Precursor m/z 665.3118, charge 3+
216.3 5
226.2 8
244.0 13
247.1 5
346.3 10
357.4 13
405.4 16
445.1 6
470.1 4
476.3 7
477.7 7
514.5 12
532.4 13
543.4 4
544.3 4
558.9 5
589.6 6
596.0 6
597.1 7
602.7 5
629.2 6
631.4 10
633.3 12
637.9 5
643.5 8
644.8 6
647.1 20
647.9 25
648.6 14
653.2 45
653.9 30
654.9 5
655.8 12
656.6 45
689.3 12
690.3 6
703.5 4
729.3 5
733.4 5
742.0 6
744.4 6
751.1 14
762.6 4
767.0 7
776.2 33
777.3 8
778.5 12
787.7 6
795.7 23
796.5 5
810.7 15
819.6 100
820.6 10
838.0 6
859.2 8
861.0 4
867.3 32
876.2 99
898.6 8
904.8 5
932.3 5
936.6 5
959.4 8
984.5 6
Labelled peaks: 405.4: y4; 476.3: y5; 589.6: y6; 733.4: y8; 776.2: y15 2+; 819.6: y16 2+; 876.2: y17 2+; 244.0: b2; 357.4: b3; 744.4: b7; 631.4: b11 2+; 703.5: b13 2+; 795.7: b15 2+; 810.7: y16-H2O 2+; 226.2: b2-H2O; 514.5: b9-H2O 2+; 751.1: b14-H2O 2+; 216.3: a2; 867.3: b17 2+ or y17-H2O 2+
Possible identities: {"NELSN[Deamidated]GKDWDTGSLAGSNK": "fairly confident, 90%"}
Calculated mass: 1992.9025 Da | Bonds covered: 8 of 18 | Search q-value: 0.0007 | Protein's organism: Butyrivibrio fibrisolvens | Neutral mass: 1992.914 Da | Residues whose order the peaks leave open: N1-E2, N5-K7, D8-T11, G12-S13, G16-K19

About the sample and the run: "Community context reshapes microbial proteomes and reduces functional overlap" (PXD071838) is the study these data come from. Protease used: trypsin. The technique used to fragment the peptides was CID. MS2 resolution: low (0.5 m/z tolerance).